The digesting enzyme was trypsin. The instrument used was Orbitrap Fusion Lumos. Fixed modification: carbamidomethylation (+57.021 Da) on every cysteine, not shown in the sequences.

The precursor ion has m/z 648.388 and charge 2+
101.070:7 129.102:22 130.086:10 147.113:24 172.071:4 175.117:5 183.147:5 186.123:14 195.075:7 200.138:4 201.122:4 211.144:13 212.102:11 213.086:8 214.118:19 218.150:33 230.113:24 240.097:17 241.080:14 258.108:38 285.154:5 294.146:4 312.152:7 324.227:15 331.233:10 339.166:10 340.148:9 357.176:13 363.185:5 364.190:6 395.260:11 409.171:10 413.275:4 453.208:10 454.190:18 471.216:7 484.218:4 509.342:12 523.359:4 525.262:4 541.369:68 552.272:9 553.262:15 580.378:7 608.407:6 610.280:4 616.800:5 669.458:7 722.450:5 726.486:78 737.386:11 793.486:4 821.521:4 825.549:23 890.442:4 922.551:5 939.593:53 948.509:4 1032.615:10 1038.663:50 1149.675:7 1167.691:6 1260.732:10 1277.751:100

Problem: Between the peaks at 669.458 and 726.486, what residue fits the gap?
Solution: Here the gap is 57.028, a match for glycine (G) with its residue mass of 57.021.

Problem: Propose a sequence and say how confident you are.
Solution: QEVNVGKPLIAK
Confidence: 0.99

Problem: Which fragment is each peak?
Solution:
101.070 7 a1
129.102 22 y1-H2O
130.086 10 y1-NH3
147.113 24 y1
172.071 4 n/a
175.117 5 n/a
183.147 5 int. PL-CO
186.123 14 int. GK
195.075 7 n/a
200.138 4 y2-H2O
201.122 4 y2-NH3
211.144 13 int. PL
212.102 11 n/a
213.086 8 n/a
214.118 19 int. VN
218.150 33 y2
230.113 24 a2
240.097 17 b2-H2O
241.080 14 b2-NH3
258.108 38 b2
285.154 5 n/a
294.146 4 n/a
312.152 7 n/a
324.227 15 int. PLI
331.233 10 y3
339.166 10 b3-H2O
340.148 9 b3-NH3
357.176 13 b3
363.185 5 n/a
364.190 6 n/a
395.260 11 n/a
409.171 10 n/a
413.275 4 y8^2
453.208 10 b4-H2O
454.190 18 b4-NH3
471.216 7 b4
484.218 4 n/a
509.342 12 n/a
523.359 4 n/a
525.262 4 n/a
541.369 68 y5
552.272 9 b5-H2O
553.262 15 b5-NH3
580.378 7 n/a
608.407 6 n/a
610.280 4 b6-NH3
616.800 5 n/a
669.458 7 y6
722.450 5 n/a
726.486 78 y7
737.386 11 b7-H2O
793.486 4 n/a
821.521 4 n/a
825.549 23 y8
890.442 4 n/a
922.551 5 n/a
939.593 53 y9
948.509 4 b9-NH3
1032.615 10 n/a
1038.663 50 y10
1149.675 7 n/a
1167.691 6 y11
1260.732 10 n/a
1277.751 100 n/a

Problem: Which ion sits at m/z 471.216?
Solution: The peak at m/z 471.216 comes from b4, that is, the first 4 residues (QEVN), charge 1+.